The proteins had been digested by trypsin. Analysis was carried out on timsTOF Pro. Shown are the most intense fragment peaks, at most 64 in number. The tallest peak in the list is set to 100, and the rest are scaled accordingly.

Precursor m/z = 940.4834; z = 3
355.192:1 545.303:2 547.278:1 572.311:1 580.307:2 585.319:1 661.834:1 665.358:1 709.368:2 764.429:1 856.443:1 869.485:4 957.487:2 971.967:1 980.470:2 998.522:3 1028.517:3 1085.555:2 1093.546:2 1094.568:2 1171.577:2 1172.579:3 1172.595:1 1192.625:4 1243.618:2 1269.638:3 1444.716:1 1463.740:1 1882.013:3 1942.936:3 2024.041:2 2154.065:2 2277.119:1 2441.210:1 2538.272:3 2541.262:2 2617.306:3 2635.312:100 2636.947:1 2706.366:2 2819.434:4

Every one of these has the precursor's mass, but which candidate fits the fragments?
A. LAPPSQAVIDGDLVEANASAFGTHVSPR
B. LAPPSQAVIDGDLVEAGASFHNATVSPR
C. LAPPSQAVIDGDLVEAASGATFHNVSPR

(C)
Tally of matched b and y ions: 11 for A, 11 for B and 18 for C.

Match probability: 0.99
Fragment annotation: y6^2 = 355.192, y5 = 572.311, int. PPSQAV = 580.307, b7 = 665.358, y6 = 709.368, b8 = 764.429, y7 = 856.443, y8 = 957.487, y19^2 = 971.967, y9 = 1028.517, y10 = 1085.555, y11 = 1172.579, y12 = 1243.618, y25^2 = 1269.638, y19 = 1942.936, y24 = 2441.210, y25 = 2538.272, y26-H2O = 2617.306, y26 = 2635.312, y27 = 2706.366, p = 2819.434